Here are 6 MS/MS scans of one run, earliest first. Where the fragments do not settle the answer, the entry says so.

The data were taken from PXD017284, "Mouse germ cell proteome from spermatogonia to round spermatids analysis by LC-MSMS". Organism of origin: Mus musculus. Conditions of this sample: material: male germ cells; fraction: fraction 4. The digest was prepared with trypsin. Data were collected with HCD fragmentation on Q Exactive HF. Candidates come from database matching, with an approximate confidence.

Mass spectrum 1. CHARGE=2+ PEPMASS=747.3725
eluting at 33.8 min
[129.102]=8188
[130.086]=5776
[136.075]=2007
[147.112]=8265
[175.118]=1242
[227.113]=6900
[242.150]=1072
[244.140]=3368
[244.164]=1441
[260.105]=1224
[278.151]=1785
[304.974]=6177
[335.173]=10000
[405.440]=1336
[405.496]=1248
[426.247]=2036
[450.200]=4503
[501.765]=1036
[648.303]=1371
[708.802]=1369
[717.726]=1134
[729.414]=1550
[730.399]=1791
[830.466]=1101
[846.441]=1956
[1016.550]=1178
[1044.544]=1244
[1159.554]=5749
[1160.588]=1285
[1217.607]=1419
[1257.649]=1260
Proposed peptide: unknown

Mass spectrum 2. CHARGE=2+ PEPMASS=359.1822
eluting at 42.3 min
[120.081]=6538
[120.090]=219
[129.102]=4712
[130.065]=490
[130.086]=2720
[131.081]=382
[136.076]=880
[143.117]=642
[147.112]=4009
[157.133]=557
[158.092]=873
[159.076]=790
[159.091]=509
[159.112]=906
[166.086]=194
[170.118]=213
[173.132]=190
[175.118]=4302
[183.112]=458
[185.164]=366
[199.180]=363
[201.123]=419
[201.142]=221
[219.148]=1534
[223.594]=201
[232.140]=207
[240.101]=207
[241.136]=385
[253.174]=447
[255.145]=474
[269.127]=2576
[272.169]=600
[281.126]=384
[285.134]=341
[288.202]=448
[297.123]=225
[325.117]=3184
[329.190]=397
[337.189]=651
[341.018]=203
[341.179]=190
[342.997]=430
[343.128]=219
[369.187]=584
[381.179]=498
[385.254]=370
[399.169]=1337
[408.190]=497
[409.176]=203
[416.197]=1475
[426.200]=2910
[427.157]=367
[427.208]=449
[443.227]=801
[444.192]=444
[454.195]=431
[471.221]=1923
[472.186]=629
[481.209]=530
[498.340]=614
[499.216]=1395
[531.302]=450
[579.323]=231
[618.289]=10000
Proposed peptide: unidentified

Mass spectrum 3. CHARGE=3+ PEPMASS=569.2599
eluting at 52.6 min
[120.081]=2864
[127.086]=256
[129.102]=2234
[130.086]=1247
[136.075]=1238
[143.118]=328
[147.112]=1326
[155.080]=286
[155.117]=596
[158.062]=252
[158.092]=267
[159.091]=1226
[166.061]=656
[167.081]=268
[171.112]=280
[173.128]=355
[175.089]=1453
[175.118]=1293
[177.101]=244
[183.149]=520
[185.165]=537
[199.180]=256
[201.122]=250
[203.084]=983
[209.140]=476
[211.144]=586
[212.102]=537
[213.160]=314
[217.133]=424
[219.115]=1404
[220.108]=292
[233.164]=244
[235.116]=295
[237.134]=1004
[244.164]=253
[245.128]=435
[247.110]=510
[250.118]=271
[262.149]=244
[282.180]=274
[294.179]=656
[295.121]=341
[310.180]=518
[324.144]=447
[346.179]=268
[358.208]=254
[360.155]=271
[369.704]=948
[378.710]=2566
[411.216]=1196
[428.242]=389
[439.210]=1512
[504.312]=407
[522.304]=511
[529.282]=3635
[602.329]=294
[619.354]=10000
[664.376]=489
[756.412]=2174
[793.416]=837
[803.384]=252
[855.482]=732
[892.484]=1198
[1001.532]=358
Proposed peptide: no peptide assigned

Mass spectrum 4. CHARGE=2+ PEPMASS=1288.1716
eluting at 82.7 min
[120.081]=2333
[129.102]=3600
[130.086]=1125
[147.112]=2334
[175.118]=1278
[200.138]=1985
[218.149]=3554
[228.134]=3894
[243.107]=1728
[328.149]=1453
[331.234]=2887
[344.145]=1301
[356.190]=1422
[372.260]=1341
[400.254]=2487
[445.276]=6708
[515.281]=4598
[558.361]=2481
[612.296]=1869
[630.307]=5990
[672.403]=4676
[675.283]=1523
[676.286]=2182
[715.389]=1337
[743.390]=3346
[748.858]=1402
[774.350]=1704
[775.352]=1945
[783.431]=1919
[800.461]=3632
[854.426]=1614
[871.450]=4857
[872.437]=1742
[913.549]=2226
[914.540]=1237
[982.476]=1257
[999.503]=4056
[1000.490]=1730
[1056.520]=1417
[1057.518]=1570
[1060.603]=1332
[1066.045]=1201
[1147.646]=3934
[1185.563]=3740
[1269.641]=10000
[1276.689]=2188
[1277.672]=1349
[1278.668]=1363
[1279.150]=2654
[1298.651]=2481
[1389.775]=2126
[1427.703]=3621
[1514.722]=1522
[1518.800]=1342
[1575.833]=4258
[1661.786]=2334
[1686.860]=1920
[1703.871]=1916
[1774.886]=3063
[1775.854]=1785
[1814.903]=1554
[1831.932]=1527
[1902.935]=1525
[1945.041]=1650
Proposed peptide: no peptide assigned

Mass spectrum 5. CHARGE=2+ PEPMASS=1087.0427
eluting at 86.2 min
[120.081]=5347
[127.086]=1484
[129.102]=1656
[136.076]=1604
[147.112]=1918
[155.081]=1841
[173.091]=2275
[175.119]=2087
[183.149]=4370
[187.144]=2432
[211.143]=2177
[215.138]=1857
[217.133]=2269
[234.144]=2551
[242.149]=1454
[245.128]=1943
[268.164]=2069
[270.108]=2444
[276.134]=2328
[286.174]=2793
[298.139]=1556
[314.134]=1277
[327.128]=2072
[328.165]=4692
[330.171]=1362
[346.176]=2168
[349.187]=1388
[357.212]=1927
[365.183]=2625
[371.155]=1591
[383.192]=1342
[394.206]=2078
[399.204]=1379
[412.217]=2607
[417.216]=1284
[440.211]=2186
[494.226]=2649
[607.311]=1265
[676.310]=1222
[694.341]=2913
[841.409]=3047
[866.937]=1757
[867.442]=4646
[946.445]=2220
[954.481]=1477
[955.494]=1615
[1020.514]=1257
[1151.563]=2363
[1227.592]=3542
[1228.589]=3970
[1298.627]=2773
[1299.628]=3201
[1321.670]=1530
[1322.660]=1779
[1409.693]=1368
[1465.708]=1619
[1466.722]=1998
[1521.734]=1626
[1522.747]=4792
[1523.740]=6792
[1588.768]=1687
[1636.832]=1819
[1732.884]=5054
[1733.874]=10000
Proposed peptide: none found

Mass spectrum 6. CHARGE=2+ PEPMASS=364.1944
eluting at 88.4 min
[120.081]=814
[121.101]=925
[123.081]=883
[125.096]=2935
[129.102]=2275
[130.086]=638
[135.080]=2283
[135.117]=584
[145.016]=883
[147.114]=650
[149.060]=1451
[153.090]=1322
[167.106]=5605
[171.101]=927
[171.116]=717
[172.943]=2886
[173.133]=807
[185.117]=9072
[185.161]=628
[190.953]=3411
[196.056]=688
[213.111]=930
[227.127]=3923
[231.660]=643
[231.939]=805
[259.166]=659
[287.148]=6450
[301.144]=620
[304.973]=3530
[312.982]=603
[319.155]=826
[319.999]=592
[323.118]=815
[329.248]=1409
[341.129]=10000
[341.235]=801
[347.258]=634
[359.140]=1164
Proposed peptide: no confident match